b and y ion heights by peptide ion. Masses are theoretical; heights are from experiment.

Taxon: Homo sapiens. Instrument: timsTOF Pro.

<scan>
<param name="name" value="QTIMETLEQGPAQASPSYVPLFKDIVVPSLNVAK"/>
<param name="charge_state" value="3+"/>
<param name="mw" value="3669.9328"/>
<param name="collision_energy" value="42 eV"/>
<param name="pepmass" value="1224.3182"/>
<mz_values>603.281 704.328 715.424 728.430 817.412 820.493 827.499 1074.514 1131.535 1270.710 1299.220</mz_values>
<intensity_values>0.25 0.22 1.00 0.45 0.44 0.40 0.46 0.24 0.21 0.29 0.13</intensity_values>
<assignment>"b5" "b6" "y13++" "y7" "b7" "y15++" "y8" "b9" "b10" "y24++" "y25++"</assignment>
</scan>

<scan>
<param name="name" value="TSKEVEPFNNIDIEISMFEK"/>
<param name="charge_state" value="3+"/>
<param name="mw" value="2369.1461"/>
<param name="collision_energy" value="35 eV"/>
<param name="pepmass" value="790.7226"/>
<mz_values>147.113 276.155 317.182 386.198 423.224 446.225 516.753 545.293 554.264 630.317 641.296 674.336 687.830 754.380 771.388 848.916 883.423 918.457 996.507 1032.500 1091.540 1111.534 1112.528 1146.543 1224.618 1338.661</mz_values>
<intensity_values>0.07 0.59 0.46 0.76 0.50 0.46 0.80 0.83 0.41 1.00 0.40 0.61 0.75 0.43 0.49 0.55 0.57 0.63 0.37 0.45 0.75 0.81 0.40 0.23 0.41 0.33</intensity_values>
<assignment>"y1" "y2" "b3" "b7++" "y3" "b4" "b9++" "b5" "y4" "b11++" "y5" "b6" "b12++" "y6" "b7" "y14++" "y7" "b8" "y8" "b9" "y18++" "y9" "b19++" "b10" "y10" "y11"</assignment>
</scan>

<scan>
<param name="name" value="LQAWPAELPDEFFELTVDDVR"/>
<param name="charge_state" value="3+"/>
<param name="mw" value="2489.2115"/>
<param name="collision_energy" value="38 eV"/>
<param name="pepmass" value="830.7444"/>
<mz_values>274.187 313.187 389.214 499.266 504.241 603.310 704.357 791.375 796.399 817.441 909.483 946.484 996.483 1093.552 1240.621 1250.605</mz_values>
<intensity_values>0.44 0.71 0.50 0.50 0.43 0.64 0.78 1.00 0.43 0.67 0.37 0.07 0.43 0.33 0.26 0.20</intensity_values>
<assignment>"y2" "b3" "y3" "b4" "y4" "y5" "y6" "y13++" "b7" "y7" "b8" "y8" "y17++" "y9" "y10" "b11"</assignment>
</scan>

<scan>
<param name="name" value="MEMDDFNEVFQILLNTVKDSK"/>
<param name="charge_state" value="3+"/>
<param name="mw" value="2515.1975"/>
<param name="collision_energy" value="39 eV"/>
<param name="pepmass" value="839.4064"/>
<mz_values>261.090 349.172 452.759 477.267 507.158 509.301 565.843 576.335 622.185 629.872 677.383 703.406 752.940 769.253 791.426 817.462 874.483 883.296 904.510 948.017 1005.531 1012.339 1017.594 1063.044 1111.407 1128.564 1130.678 1142.037 1185.553 1193.086 1258.737 1405.805 1633.916</mz_values>
<intensity_values>0.66 0.40 0.79 0.42 0.14 0.44 0.54 0.22 0.41 0.46 0.39 0.49 0.73 0.10 0.26 0.38 0.40 0.35 0.35 0.26 0.33 0.28 0.54 0.47 0.23 1.00 0.22 0.14 0.12 0.54 0.22 0.23 0.31</intensity_values>
<assignment>"b2" "y3" "y8++" "y4" "b4" "y9++" "y10++" "y5" "b5" "y11++" "y6" "y12++" "y13++" "b6" "y7" "y14++" "y15++" "b7" "y8" "y16++" "y17++" "b8" "y9" "y18++" "b9" "y19++" "y10" "b19++" "b20++" "y20++" "y11" "y12" "y14"</assignment>
</scan>

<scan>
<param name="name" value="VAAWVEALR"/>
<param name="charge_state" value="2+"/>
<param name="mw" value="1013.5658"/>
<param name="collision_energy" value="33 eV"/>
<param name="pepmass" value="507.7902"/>
<mz_values>359.240 488.283 587.351 773.430 844.468 915.505</mz_values>
<intensity_values>0.59 0.46 0.42 0.59 1.00 0.07</intensity_values>
<assignment>"y3" "y4" "y5" "y6" "y7" "y8"</assignment>
</scan>

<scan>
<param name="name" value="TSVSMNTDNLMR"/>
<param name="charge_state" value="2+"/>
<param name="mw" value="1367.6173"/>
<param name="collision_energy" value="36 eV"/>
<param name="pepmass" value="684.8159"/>
<mz_values>288.155 419.243 533.286 620.271 648.313 749.361 863.404 950.388 994.444 1063.472 1081.476 1180.545 1267.577</mz_values>
<intensity_values>0.61 0.29 0.49 0.64 0.40 0.64 0.98 0.06 0.25 0.72 1.00 0.39 0.25</intensity_values>
<assignment>"b3" "y3" "y4" "b6" "y5" "y6" "y7" "b9" "y8" "b10" "y9" "y10" "y11"</assignment>
</scan>